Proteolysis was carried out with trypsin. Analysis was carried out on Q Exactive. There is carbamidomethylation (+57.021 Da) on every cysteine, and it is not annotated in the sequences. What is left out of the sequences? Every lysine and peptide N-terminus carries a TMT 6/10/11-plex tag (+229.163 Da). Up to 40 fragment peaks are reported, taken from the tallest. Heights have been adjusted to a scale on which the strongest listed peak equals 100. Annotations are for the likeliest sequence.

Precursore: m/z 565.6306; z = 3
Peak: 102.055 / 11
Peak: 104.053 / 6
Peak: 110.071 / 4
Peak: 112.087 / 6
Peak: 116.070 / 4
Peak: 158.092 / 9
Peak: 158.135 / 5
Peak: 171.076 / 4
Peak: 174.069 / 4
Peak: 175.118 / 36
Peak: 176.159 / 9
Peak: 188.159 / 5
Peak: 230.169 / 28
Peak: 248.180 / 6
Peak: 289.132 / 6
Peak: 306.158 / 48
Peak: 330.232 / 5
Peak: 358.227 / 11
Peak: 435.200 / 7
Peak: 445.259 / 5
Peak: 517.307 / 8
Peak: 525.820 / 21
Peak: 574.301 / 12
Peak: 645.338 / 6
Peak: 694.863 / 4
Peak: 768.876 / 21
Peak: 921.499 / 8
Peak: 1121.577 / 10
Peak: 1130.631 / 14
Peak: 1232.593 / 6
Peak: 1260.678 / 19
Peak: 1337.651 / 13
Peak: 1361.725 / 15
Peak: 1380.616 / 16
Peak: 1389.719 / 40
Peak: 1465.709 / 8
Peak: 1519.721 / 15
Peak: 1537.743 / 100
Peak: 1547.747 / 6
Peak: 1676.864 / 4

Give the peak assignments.
imm E = 102.055; imm M = 104.053; imm R-NH3 = 112.087; y1-NH3 = 158.092; y1 = 175.118; cleaved tag = 230.169; y2-NH3 = 289.132; y2 = 306.158; a1 = 330.232; b1 = 358.227; y3 = 435.200; b2 = 445.259; b3 = 574.301; b4 = 645.338; y5 = 921.499; y7 = 1121.577; b7 = 1260.678; y9 = 1337.651; a8 = 1361.725; b8 = 1389.719

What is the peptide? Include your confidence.
QSEAEKEEMR (99%)

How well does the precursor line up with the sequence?
The m/z should be 565.6310 in theory, so the error is -0.7 ppm.